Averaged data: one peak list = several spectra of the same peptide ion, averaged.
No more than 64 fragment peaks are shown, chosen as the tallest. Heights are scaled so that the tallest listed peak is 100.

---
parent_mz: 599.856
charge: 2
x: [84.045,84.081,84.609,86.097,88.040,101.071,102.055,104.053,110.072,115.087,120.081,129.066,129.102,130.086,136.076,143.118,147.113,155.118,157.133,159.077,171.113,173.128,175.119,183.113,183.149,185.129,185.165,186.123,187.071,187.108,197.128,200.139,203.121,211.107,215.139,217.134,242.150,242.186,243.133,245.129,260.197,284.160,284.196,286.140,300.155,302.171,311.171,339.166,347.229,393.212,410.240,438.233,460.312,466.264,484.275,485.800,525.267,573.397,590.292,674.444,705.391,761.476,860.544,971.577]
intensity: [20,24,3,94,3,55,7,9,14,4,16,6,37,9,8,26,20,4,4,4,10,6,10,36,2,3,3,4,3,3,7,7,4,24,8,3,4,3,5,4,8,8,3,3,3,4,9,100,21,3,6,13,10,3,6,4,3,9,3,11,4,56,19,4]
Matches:
#1 Q[Gln->pyro-Glu]VQVSTLLSIK: 0.99
Molecular formula: C54H95N13O17; Calculated monoisotopic mass: 1197.6969 Da; Bonds covered: 9 of 10; Species: Escherichia coli; Order not fixed by the main ion series: Q1-V2
Peak labels: 147.113 y1; 260.197 y2; 347.229 y3; 460.312 y4; 573.397 y5; 674.444 y6; 761.476 y7; 860.544 y8; 211.107 b2; 339.166 b3; 438.233 b4; 525.267 b5; 129.102 y1-H2O; 130.086 y1-NH3; 242.186 y2-H2O; 971.577 y9-NH3; 485.800 y9-H2O++; 84.045 a1; 183.113 a2; 311.171 a3; 410.240 a4; 187.108 internal VS; 197.128 internal TL-H2O; 215.139 internal TL; 284.160 internal STL-H2O; 302.171 internal STL; 84.081 K-NH3 immonium; 86.097 L/I immonium; 101.071 Q immonium

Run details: Source species: Escherichia coli. Acquired with HCD fragmentation.